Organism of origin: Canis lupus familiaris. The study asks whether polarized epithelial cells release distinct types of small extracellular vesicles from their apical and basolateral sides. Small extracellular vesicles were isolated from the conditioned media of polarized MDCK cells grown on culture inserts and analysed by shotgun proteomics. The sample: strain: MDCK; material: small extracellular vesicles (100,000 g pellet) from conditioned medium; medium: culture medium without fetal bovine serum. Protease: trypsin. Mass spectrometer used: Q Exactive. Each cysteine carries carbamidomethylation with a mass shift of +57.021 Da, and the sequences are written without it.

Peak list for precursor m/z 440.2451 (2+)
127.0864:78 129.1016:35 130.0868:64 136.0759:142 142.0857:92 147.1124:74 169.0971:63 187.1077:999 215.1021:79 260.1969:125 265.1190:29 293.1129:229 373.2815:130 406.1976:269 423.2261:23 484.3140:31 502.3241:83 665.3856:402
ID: DVYELLK, 99%
Modifications: none
Elemental formula: C41H66N8O13
Calculated monoisotopic mass: 878.4749 Da
Precursor mass error: +0.8 ppm
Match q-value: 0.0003
Marked peaks: 147.1124 -> y1, 260.1969 -> y2, 373.2815 -> y3, 502.3241 -> y4, 665.3856 -> y5, 215.1021 -> b2, 129.1016 -> y1-H2O, 130.0868 -> y1-NH3, 484.3140 -> y4-H2O, 187.1077 -> a2, 265.1190 -> int. YE-CO, 293.1129 -> int. YE, 406.1976 -> int. YEL, 136.0759 -> Y immonium